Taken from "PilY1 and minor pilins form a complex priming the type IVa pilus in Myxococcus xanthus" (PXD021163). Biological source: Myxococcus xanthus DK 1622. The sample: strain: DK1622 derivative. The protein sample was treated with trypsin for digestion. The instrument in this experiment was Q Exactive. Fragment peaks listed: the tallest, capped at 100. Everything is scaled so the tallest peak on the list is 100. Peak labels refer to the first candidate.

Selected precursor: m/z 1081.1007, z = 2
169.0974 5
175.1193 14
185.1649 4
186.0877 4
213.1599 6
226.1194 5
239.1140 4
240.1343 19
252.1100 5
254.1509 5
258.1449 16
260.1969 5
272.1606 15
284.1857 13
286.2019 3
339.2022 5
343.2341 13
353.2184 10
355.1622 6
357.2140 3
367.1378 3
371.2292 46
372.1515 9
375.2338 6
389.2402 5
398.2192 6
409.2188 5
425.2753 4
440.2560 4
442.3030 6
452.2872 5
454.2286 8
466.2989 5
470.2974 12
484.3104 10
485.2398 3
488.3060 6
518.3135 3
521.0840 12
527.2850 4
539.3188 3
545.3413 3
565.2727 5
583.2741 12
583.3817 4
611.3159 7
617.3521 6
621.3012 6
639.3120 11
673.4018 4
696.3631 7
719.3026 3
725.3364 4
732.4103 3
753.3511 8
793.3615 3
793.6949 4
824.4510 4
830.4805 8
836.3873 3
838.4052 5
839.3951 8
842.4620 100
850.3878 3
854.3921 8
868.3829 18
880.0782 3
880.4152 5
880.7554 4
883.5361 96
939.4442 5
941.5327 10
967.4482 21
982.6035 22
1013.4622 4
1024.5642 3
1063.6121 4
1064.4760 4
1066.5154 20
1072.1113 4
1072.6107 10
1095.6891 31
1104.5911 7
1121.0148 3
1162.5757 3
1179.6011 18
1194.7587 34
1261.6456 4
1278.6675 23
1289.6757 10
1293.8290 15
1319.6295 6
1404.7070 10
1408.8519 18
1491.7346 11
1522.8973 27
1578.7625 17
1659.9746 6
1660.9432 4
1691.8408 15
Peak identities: {"175.1193": "y1 +R", "375.2338": "y3 +TV", "545.3413": "y5 +AV", "673.4018": "y6 +Q", "883.5361": "y8 +PI", "982.6035": "y9 +V", "1095.6891": "y10 +L", "1194.7587": "y11 +V", "1293.8290": "y12 +V", "1408.8519": "y13 +D", "1522.8973": "y14 +N", "830.4805": "y15++ +H", "1024.5642": "y19++", "272.1606": "b3 +ISA", "639.3120": "b6 +ETH", "753.3511": "b7 +N", "868.3829": "b8 +D", "967.4482": "b9 +V", "1066.5154": "b10 +V", "1179.6011": "b11 +L", "1278.6675": "b12 +V", "254.1509": "b3-H2O", "621.3012": "b6-H2O", "1162.5757": "b11-NH3", "1261.6456": "b12-NH3", "611.3159": "a6", "185.1649": "int. VL-CO", "213.1599": "int. VL", "239.1140": "int. TH", "252.1100": "int. HN", "339.2022": "int. PIQ", "367.1378": "int. HND", "371.2292": "int. AVTV"}
Putative IDs:
1. ISAETHNDVVLVPIQAVTVR | 0.99
Calculated monoisotopic mass: 2160.1903 Da | Error: -1.6 ppm | Bonds covered: 14 of 19 | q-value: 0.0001 | Species: Myxococcus xanthus | Residues the ladder does not order: S2-A3, E4-T5, P13-I14, A16-V17, T18-V19